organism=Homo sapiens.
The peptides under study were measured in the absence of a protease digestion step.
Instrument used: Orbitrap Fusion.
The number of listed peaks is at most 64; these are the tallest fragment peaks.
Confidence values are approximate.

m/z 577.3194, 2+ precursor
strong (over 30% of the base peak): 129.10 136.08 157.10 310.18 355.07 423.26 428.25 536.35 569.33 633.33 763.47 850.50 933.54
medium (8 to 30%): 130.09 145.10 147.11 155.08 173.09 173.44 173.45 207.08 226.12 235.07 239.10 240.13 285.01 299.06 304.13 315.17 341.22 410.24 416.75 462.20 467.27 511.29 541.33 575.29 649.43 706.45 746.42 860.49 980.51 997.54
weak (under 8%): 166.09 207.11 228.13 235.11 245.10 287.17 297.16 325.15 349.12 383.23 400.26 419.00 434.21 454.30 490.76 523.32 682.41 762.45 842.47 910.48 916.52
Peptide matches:
  GVM[Oxidation]SGGILIYK (almost certain, 99%)
Mods: oxidation on M3
Formula: C52H88N12O15S
Mass error: +2.6 ppm
Bond coverage: 9 of 10
Protein match: Tyrosine-protein phosphatase non-receptor type 4 (PTPN4, P29074)
Position in protein: 235-245
Protein's organism: Homo sapiens
Order not fixed by the main ion series: G1-V2
Peak identities: 147.11 = y1, 310.18 = y2, 423.26 = y3, 536.35 = y4, 649.43 = y5, 706.45 = y6, 763.47 = y7, 850.50 = y8, 997.54 = y9, 157.10 = b2, 304.13 = b3, 130.09 = y1-NH3, 416.75 = y8-H2O^2, 933.54 = y9-CH4SO, 980.51 = y9-NH3, 490.76 = y9-NH3^2, 240.13 = b3-CH4SO, 129.10 = a2, 207.08 = int. M[Oxidation]S-CO, 228.13 = int. GGI, 235.07 = int. M[Oxidation]S, 315.17 = int. SGGI, 341.22 = int. GGIL, 349.12 = int. M[Oxidation]SGG, 136.08 = Y immonium